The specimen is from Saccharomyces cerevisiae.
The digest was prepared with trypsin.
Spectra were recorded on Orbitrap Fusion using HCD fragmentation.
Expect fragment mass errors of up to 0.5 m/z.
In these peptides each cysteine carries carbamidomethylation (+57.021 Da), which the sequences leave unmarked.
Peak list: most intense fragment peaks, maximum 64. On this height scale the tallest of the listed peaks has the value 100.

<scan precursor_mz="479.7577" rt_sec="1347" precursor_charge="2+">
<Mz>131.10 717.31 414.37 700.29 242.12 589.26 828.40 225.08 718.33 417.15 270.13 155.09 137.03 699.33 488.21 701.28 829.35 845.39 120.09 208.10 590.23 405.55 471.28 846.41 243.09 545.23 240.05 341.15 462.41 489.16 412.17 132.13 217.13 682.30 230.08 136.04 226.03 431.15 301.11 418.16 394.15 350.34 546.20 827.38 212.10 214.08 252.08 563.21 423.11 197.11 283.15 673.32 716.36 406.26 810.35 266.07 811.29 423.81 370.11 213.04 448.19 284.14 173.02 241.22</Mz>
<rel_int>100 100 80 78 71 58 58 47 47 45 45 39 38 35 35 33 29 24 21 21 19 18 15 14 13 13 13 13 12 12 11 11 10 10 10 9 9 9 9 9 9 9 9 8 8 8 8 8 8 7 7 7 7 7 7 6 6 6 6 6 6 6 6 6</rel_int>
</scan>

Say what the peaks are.
155.09 y1, 270.13 y2, 417.15 y3, 488.21 y4, 589.26 y5, 717.31 y6, 845.39 y7, 423.11 y7 2+, 242.12 b2, 370.11 b3, 137.03 y1-H2O, 252.08 y2-H2O, 827.38 y7-H2O, 225.08 b2-NH3, 214.08 a2, 120.09 imm F, 418.16 y3 M+1, 489.16 y4 M+1, 590.23 y5 M+1, 718.33 y6 M+1, 846.41 y7 M+1

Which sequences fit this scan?
- LQQTAFDK(+8) | near certain, 99%

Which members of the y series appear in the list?
y1, y2, y3, y4, y5, y6 and y7.

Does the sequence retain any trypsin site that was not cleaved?
The peptide contains none.

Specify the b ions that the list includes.
b2 and b3.